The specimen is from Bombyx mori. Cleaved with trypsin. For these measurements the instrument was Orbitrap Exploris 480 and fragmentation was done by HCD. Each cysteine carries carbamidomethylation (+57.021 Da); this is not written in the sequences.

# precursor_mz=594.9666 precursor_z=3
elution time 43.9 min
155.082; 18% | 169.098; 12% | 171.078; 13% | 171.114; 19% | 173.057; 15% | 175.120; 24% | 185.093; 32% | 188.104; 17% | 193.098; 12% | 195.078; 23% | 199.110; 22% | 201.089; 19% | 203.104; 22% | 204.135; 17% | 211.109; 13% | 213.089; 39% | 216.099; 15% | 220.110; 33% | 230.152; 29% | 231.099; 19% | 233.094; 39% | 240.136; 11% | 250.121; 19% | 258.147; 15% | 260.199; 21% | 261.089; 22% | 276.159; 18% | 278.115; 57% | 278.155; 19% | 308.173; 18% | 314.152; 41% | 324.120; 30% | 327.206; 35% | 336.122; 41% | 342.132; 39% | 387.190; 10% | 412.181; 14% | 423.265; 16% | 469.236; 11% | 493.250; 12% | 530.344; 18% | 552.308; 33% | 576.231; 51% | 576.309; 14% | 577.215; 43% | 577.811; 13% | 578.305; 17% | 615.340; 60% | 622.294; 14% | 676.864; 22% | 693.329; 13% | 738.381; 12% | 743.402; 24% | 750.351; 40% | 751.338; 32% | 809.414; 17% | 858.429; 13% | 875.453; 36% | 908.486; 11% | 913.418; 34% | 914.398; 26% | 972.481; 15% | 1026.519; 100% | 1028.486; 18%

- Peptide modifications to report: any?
  No reportable modification.

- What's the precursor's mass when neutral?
  The m/z less the proton mass (1.00728), all multiplied by 3, is 1781.878 Da.

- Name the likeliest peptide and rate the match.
  ETEAPTKPADGAPLEEK
ID confidence: 99%
Next best: none

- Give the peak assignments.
  y10: 1026.52
y5: 615.34
b2-H2O: 213.09
b3-H2O: 342.13
int PTK: 327.21
y7: 743.40
y3++: 203.10
y13++: 676.86
b2: 231.10
y5++: 308.17
y2: 276.16
y2-H2O: 258.15
y8: 858.43
y11++: 577.81
int PLEE: 469.24
y3-H2O: 387.19
Probably mixed in: YNYGAETNMK [z=2] - b2 278.12, y2 278.16, y4 493.25, y5 622.29, y6 693.33, y7 750.35, y8 913.42